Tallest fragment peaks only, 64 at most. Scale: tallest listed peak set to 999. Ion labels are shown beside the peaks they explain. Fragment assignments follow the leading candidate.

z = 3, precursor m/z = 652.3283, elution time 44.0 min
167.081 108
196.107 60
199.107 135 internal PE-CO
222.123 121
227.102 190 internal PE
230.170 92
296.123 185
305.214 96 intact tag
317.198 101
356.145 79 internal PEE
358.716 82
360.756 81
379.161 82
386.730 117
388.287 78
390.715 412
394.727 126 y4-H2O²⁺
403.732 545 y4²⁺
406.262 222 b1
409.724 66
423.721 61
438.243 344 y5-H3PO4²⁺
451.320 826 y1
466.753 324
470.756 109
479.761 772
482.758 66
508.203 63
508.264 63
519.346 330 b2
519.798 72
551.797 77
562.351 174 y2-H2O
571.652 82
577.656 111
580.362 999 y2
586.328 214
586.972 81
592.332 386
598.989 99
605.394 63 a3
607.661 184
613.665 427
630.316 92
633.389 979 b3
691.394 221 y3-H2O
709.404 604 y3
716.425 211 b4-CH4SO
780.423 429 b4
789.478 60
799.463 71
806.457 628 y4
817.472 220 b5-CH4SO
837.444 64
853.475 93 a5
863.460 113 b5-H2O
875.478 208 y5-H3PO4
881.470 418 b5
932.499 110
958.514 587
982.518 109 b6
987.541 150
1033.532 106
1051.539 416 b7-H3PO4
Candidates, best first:
1. (+304.21)-TLNM(+15.99)TTS(+79.97)PEEK(+304.21) (prob. 99%)
Mods: a TMTpro tag on the N-terminus, oxidation on M4, phosphorylation on S7 and a TMTpro tag on K11
Formula: C67[13C]14H138N15[15N]4O31PS
Calculated mass: 1953.9616 Da
Explained intensity: 59%
Cleavages seen: 10 of 10
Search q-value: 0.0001
Source protein: GMP synthase [glutamine-hydrolyzing] (GMPS, P49915)
Position in protein: 326-336
Taxon: Homo sapiens
Order taken from the database: none

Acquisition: The sample comes from Homo sapiens. Sample conditions: extract: phosphopeptide enrichment (Fe-NTA). The proteins were cleaved with trypsin. The peptide ions were fragmented by HCD; the mass spectrometer was Orbitrap Fusion Lumos.